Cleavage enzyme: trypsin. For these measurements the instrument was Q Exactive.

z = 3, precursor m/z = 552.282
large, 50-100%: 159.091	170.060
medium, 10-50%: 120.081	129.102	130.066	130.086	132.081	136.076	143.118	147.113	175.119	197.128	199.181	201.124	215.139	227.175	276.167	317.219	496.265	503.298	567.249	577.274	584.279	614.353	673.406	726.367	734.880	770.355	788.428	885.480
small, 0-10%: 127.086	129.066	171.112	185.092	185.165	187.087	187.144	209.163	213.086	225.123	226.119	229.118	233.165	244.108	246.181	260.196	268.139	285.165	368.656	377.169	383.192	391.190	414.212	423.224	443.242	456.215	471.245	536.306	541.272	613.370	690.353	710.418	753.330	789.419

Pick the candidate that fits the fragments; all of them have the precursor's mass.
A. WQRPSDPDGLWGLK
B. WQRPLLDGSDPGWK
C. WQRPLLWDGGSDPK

Option A, WQRPSDPDGLWGLK. Counting the matched b and y ions gives 11 for A, 3 for B and 3 for C.

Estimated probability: 99%
Assigned peaks:
  159.091 imm. W
  129.102 y1-H2O
  147.113 y1
  885.480 y8
  770.355 b6
  130.086 y1-NH3
  317.219 y3
  673.406 y6
  503.298 y4
  788.428 y7
  726.367 y13-NH3²⁺
  734.880 y13²⁺
  443.242 y8²⁺
  260.196 y2
  753.330 b6-NH3
  414.212 internal-GLWG
  377.169 b6-NH3²⁺
  471.245 b3
  383.192 internal-PDGL